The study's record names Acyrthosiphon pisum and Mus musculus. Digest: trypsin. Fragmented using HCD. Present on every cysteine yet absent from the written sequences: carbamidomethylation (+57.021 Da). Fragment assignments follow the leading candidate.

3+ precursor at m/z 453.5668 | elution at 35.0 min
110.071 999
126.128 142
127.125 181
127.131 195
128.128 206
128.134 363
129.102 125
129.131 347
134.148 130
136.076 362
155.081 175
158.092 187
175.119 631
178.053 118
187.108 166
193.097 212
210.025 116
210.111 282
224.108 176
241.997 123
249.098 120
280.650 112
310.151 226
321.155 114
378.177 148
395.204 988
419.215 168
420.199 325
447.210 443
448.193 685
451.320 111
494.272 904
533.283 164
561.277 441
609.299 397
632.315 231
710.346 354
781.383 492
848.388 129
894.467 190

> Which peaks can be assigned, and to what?
175.12 → y1+ +R
395.20 → y3+ +GY
494.27 → y4+ +V
609.30 → y5+ +D
710.35 → y6+ +T
781.38 → y7+ +A
894.47 → y8+ +L
158.09 → y1-NH3+
321.16 → y2-NH3+
378.18 → y3-NH3+
310.15 → b3-H2O+
447.21 → b4-H2O+
448.19 → b4-NH3+
224.11 → b4-H2O++
561.28 → b5-NH3+
280.65 → b5-H2O++
632.32 → b6-NH3+
848.39 → b8-NH3+
110.07 → H immonium
136.08 → Y immonium

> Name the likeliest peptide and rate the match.
QAQHLATDVGYR (0.99)

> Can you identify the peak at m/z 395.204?
m/z 395.204: y3+, the last 3 residues (GYR), charge 1+.

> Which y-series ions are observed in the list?
y1, y3, y4, y5, y6, y7 and y8.

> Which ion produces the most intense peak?
That peak, m/z 110.071, is H immonium: the immonium ion of histidine.